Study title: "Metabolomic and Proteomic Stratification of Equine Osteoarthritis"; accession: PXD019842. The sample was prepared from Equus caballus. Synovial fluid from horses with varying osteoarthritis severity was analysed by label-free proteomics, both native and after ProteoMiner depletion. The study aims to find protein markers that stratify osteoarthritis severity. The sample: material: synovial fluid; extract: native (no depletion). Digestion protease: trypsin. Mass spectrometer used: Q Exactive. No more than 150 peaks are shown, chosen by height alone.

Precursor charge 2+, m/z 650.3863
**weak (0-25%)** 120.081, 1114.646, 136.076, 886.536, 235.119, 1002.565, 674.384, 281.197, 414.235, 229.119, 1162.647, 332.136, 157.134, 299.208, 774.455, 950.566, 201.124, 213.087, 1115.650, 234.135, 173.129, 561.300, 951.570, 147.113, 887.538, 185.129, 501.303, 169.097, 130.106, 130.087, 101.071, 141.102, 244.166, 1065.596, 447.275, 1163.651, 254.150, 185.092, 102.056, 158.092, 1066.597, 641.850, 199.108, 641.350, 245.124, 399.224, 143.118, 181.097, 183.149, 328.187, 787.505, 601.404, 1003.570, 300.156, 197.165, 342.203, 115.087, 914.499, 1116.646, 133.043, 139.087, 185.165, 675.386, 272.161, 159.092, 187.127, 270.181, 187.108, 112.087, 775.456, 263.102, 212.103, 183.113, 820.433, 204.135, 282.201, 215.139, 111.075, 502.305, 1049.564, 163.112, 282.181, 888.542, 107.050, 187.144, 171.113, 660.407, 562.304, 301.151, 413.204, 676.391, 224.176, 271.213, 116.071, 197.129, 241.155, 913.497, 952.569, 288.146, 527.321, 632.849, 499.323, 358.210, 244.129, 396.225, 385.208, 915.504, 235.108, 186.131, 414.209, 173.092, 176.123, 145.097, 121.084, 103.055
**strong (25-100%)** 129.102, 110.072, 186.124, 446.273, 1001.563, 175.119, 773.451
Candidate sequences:
- GKIDIVIDALSR | 99%
Modified residues: none
Theoretical neutral mass: 1298.7558 Da
Backbone bonds with an ion: 8 of 11
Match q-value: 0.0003
Protein: Corticosteroid-binding globulin (SERPINA6, F7DRS2)
Measured neutral mass: 1298.758 Da
Labelled peaks:
  112.087 R-NH3 immonium
  158.092 y1-NH3+
  169.097 b2-NH3+
  175.119 y1+
  176.123 y1+ isotope
  186.124 b2+
  187.127 b2+ isotope
  245.124 y2-NH3+
  254.150 int(ALS-H2O)
  271.213 a3+
  272.161 int(ALS)
  281.197 b3-H2O+
  282.181 b3-NH3+
  282.201 b3-H2O+ isotope
  299.208 b3+
  300.156 int(IDA)
  328.187 int(DIV)
  342.203 int(IDI)
  358.210 y3-NH3+
  396.225 b4-H2O+
  399.224 int(VIDA)
  414.235 b4+
  446.273 y4+
  447.275 y4+ isotope
  499.323 a5+
  527.321 b5+
  561.300 y5+
  562.304 y5+ isotope
  674.384 y6+
  675.386 y6+ isotope
  676.391 y6+ 2nd isotope
  773.451 y7+
  774.455 y7+ isotope
  775.456 y7+ 2nd isotope
  886.536 y8+
  887.538 y8+ isotope
  888.542 y8+ 2nd isotope
  1001.563 y9+
  1002.565 y9+ isotope
  1003.570 y9+ 2nd isotope
  1114.646 y10+
  1115.650 y10+ isotope
  1116.646 y10+ 2nd isotope